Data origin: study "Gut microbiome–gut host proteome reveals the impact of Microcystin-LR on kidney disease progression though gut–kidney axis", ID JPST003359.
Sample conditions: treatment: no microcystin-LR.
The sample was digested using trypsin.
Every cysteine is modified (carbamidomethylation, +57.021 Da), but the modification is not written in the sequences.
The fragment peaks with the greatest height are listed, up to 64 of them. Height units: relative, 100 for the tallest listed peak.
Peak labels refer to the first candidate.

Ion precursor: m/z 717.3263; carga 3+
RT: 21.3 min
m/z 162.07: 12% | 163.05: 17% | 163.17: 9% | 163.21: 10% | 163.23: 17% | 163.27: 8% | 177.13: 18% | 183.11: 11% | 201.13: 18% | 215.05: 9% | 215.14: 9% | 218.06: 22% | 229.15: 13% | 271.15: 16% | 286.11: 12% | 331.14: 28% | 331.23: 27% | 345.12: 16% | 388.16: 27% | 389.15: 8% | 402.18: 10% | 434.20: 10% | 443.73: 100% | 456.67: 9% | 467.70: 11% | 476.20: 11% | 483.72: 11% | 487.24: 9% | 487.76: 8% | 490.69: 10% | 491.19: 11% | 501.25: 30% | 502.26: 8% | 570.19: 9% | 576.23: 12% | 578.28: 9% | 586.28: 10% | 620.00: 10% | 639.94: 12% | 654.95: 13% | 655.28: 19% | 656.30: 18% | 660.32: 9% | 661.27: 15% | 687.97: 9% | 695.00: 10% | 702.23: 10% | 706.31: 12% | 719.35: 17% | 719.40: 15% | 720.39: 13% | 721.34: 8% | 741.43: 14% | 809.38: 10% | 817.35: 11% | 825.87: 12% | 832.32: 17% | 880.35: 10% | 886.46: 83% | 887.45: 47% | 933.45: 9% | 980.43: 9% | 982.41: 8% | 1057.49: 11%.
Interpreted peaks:
* 331.14 = b3
* 331.23 = y3
* 388.16 = b4
* 443.73 = y8^2
* 501.25 = b5
* 586.28 = y11^2
* 661.27 = b6
* 886.46 = y8
* 887.45 = y8 isotope
* 1057.49 = y10
Peptide: AVCGLCGNFNGNPDDDLALK
Estimated confidence: 90%
Mass error: +0.1 ppm | Matched intensity: 37% | Backbone bonds with an ion: 8 of 19 | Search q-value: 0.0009 | Neutral mass: 2148.957 Da